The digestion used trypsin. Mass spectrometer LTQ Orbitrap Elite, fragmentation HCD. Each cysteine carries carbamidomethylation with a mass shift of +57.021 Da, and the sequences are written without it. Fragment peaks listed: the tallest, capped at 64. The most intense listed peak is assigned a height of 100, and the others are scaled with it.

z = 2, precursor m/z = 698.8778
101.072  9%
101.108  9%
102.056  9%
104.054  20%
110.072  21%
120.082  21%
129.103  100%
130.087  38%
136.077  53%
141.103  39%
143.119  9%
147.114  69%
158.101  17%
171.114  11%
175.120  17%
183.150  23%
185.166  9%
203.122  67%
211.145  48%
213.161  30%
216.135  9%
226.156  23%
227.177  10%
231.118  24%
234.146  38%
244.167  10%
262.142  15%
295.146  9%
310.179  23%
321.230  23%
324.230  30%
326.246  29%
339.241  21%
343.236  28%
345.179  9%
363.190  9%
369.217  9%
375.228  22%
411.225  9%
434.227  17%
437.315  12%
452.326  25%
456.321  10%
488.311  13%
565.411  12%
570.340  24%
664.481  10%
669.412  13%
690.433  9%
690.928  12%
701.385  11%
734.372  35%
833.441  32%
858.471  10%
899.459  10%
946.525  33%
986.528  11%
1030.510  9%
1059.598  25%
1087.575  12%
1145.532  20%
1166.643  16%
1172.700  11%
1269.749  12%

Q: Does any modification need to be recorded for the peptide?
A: Modifications to report: none.

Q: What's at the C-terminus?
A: That is lysine (K).

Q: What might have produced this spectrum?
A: MVFNRPIQTYK - very strong, 99%

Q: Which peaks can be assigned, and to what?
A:
immonium Q 101.072
immonium K 101.108
immonium M 104.054
immonium F 120.082
y1-H2O 129.103
y1-NH3 130.087
immonium Y 136.077
y1 147.114
a2 203.122
b2 231.118
y2 310.179
y3 411.225
b7 858.471
b8 986.528
b9 1087.575
y9 1166.643
Another precursor seems to contribute: KPLIIVGSGVAESK, charge 2, m/z 699.42; its peaks: b2 226.156, y2 234.146, b3 339.241, y3 363.190, y4 434.227, b4 452.326, b5 565.411, b6 664.481, y8 734.372, y9 833.441, y10 946.525, y12 1172.700, y13 1269.749